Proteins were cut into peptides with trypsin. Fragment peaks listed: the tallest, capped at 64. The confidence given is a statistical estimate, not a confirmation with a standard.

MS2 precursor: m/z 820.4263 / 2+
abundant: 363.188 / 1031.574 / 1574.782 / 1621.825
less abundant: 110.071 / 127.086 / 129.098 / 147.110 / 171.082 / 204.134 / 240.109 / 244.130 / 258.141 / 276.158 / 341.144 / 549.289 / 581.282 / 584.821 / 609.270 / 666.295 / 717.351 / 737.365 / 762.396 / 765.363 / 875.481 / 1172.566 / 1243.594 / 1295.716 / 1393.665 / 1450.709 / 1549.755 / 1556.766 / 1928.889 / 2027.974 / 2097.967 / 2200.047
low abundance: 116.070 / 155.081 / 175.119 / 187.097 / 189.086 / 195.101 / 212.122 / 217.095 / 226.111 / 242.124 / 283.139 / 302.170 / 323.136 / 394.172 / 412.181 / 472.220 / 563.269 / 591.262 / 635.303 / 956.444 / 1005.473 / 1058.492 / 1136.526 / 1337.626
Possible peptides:
  ATNGGAHGVINVSVSEK [99%]
Molecular formula: C68H114N22O25
Error: +3.4 ppm
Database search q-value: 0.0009
Precursor neutral mass: 1638.838 Da
Interpreted peaks: 110.071 imm(H) | 147.110 y1 | 155.081 b2-H2O | 258.141 y2-H2O | 276.158 y2 | 363.188 y3 | 472.220 b6 | 549.289 y5 | 581.282 b13-NH3 2+ | 584.821 y11 2+ | 591.262 b7-H2O | 609.270 b7 | 666.295 b8 | 737.365 a9 | 762.396 y7 | 765.363 b9 | 875.481 y8 | 1031.574 y10 | 1450.709 y15-NH3